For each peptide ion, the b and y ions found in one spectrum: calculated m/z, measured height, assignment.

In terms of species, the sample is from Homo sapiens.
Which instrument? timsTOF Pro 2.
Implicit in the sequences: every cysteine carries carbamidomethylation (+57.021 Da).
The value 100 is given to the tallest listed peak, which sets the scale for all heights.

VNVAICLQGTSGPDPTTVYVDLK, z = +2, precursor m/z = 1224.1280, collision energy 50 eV
375.224  32 y3+ / 474.292  34 y4+
497.308  100 b5+ / 637.356  35 y5+
657.339  55 b6+ / 770.423  50 b7+
837.472  43 y7+ / 898.482  35 b8+
955.503  29 b9+ / 1035.572  12 y9+
1056.551  30 b10+ / 1200.604  56 b12+
1247.652  49 y11+ / 1304.673  65 y12+
1549.774  51 y15+

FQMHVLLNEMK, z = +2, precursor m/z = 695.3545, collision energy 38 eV
521.239  100 y4+ / 544.234  91 b4+
634.323  80 y5+ / 643.302  52 b5+
747.407  70 y6+ / 756.386  43 b6+
869.470  23 b7+ / 1112.556  21 b9+

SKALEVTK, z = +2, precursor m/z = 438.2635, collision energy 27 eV
248.160  88 y2+ / 287.171  34 b3+
347.229  100 y3+ / 476.271  20 y4+
589.356  63 y5+ / 628.366  30 b6+
660.393  71 y6+ / 788.488  34 y7+

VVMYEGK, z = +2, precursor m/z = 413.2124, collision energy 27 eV
204.134  58 y2+ / 333.177  64 y3+
493.248  37 b4+ / 496.240  81 y4+
627.281  100 y5+ / 726.349  36 y6+

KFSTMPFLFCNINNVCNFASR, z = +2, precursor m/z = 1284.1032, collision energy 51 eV
480.257  100 y4+ / 595.291  49 b5+
1081.484  47 y9+ / 1099.564  55 b9+
1259.595  100 b10+

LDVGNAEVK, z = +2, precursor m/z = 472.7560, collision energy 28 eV
246.181  48 y2+ / 375.224  10 y3+
446.261  32 y4+ / 560.304  37 y5+
570.288  28 b6+ / 617.325  96 y6+
716.394  100 y7+ / 831.421  61 y8+

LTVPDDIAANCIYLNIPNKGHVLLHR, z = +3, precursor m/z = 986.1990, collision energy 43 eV
314.207  8 b3+ / 538.346  64 y4+
585.846  59 y10++ / 699.410  52 y12++
894.026  30 y15++ / 959.590  9 y8+
1010.515  38 b10+ / 1031.062  20 y17++
1066.581  11 y18++ / 1073.633  55 y9+
1102.099  62 y19++ / 1158.641  45 y20++
1170.685  23 y10+ / 1266.668  19 b23++
1273.668  43 y22++ / 1322.195  100 y23++
1323.210  52 b24++ / 1510.896  31 y13+

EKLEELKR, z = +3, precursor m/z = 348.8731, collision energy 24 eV
303.214  100 y2+ / 371.229  75 b3+
545.341  85 y4+ / 674.383  65 y5+
787.467  42 y6+

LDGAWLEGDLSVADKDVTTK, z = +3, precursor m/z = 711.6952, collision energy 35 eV
229.118  87 b2+ / 286.140  42 b3+
349.208  42 y3+ / 357.177  64 b4+
439.235  9 y8++ / 448.277  18 y4+
488.769  20 y9++ / 532.285  59 y10++
543.256  58 b5+ / 563.304  61 y5+
588.827  65 y11++ / 646.341  51 y12++
656.340  41 b6+ / 674.851  41 y13++
691.398  32 y6+ / 739.373  100 y14++
795.915  42 y15++ / 806.425  62 y7+
877.463  42 y8+ / 888.954  17 y16++
924.473  71 y17++ / 952.984  40 y18++
976.531  9 y9+ / 1010.497  36 y19++
1063.563  30 y10+ / 1176.647  39 y11+
1348.695  22 y13+ / 1477.738  21 y14+

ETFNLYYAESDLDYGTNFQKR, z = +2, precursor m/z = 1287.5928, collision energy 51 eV
605.293  30 b5+ / 692.384  100 y5+
1128.543  17 y9+ / 1241.627  17 y10+
1572.729  28 y13+ / 1643.766  63 y14+